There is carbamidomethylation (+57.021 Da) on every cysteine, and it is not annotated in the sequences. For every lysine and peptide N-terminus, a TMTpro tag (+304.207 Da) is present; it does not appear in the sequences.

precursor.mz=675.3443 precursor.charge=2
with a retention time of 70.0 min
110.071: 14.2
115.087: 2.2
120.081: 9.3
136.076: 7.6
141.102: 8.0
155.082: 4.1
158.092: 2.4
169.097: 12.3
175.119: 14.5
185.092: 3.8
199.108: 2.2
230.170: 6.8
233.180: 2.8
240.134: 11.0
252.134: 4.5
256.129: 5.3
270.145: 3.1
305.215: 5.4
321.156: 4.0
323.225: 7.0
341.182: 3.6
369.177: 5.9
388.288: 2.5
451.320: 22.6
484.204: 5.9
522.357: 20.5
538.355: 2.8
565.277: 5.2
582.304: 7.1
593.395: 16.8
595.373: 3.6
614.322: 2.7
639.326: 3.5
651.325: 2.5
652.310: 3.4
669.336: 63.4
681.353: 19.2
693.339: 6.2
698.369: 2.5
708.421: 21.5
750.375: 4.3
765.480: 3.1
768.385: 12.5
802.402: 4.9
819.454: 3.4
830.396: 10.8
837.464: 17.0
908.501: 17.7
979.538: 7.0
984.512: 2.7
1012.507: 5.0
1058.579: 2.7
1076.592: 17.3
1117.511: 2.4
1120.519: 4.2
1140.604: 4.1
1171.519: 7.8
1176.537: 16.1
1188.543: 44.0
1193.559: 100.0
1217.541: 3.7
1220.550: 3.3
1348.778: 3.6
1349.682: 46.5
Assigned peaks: y1 175.119, y4 582.304, y5 669.336, b4 681.353, b5 768.385, b7 1012.507, y1-NH3 158.092, y2-NH3 321.156, y4-NH3 565.277, y5-H2O 651.325, y5-NH3 652.310, b5-H2O 750.375, a7 984.512, parent 1349.682, imm. F 120.081, imm. Y 136.076, intact tag 305.215
Top candidate: GGFDSPFYR (99%)
Molecular formula: C57[13C]7H89N13[15N]2O17
Precursor error: +0.3 ppm
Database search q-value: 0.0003
Source protein: Hamartin (Tsc1, Q9Z136)
Precursor neutral mass: 1348.674 Da

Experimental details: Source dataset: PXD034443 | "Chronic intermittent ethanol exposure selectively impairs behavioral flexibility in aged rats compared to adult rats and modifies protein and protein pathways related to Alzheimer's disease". The specimen is from Rattus norvegicus. Young adult (8 weeks) and aged (70 weeks) rats received ethanol or water by gavage every other day ten times, then were tested for spatial memory and behavioral flexibility. Hippocampal proteomes and phosphoproteomes were compared between ethanol- and water-treated rats within each age group using TMTpro multiplexing, with one plex per age group fractionated into many runs. Sample details: material: hippocampus; time: young adult (8 weeks old at start); tmt mix: ethanol gavage and water gavage rats; fraction: 4. Proteins were subjected to digestion with trypsin. The measurements were made on Q Exactive HF.